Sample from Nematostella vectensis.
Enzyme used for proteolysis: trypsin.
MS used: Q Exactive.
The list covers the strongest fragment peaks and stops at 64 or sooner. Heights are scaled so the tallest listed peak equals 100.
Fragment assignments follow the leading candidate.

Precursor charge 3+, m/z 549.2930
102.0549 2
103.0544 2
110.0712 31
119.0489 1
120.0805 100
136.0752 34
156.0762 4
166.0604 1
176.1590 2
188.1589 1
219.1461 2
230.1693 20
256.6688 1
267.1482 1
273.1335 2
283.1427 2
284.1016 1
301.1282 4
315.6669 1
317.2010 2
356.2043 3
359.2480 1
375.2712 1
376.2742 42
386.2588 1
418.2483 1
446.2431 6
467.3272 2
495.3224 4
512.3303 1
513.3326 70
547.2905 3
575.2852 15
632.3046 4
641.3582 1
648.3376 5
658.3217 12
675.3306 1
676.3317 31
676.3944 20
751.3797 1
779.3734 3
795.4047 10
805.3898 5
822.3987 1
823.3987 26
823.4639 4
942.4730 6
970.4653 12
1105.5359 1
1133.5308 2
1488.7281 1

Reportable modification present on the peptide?
Yes. What should be reported: a TMT 6/10/11-plex tag on the N-terminus and a TMT 6/10/11-plex tag on K9.

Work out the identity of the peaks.
y1 +K(+229.16): 376.2742
y2 +H: 513.3326
y3 +Y: 676.3944
y4 +F: 823.4639
b1 +(+229.16)-S: 317.2010
b2 +E: 446.2431
b3 +E: 575.2852
b4 +T: 676.3317
b5 +F: 823.3987
b6 +F: 970.4653
b7 +Y: 1133.5308
y1-NH3: 359.2480
y2-H2O: 495.3224
b4-H2O: 658.3217
b5-H2O: 805.3898
a2: 418.2483
a3: 547.2905
a4: 648.3376
a5: 795.4047
a6: 942.4730
a7: 1105.5359
YH-CO internal: 273.1335
YH internal: 301.1282
imm. E: 102.0549
imm. H: 110.0712
imm. F: 120.0805
imm. Y: 136.0752
tag ion: 230.1693

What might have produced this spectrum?
1. (+229.16)-SEETFFYHK(+229.16) - confident, 99%

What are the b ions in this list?
b1, b2, b3, b4, b5, b6 and b7.

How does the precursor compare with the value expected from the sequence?
The calculated m/z comes out at 549.2924, for an error of +1.1 ppm.

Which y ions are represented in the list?
y1, y2, y3 and y4.